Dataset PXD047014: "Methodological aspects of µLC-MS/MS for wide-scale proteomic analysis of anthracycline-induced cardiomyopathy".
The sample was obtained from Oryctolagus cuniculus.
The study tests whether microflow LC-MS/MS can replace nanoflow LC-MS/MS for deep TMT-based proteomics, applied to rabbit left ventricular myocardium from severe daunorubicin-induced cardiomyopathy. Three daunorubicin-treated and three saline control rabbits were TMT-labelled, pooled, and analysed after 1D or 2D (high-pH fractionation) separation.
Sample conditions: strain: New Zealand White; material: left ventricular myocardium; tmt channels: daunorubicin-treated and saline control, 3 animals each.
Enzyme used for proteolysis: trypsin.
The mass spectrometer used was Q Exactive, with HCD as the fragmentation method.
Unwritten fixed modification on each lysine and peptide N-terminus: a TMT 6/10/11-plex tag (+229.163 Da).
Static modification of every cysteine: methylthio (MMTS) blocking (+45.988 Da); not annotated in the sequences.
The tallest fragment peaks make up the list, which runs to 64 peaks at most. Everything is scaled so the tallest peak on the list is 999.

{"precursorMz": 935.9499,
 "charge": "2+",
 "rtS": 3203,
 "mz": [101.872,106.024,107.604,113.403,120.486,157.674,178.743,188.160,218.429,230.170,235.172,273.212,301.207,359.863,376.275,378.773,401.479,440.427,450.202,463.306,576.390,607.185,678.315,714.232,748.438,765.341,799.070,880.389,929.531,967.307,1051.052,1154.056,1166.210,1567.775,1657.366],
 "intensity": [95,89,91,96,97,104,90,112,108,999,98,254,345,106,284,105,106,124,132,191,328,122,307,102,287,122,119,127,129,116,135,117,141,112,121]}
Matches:
1. ACIDSNEDGDLSK, probability 0.99
Molecular formula: C70[13C]8H129N17[15N]2O29S2; Theoretical neutral mass: 1869.8854 Da; Precursor error: -0.1 ppm; Explained intensity: 54%; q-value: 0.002; From protein: Tripeptidyl-peptidase 2 (TPP2, G1T748); Protein's organism: Oryctolagus cuniculus
Explained peaks:
376.275: y1 +K
463.306: y2 +S
576.390: y3 +L
748.438: y5 +GD
301.207: b1 +A
450.202: b2 +C
678.315: b4 +ID
765.341: b5 +S
273.212: a1
230.170: whole tag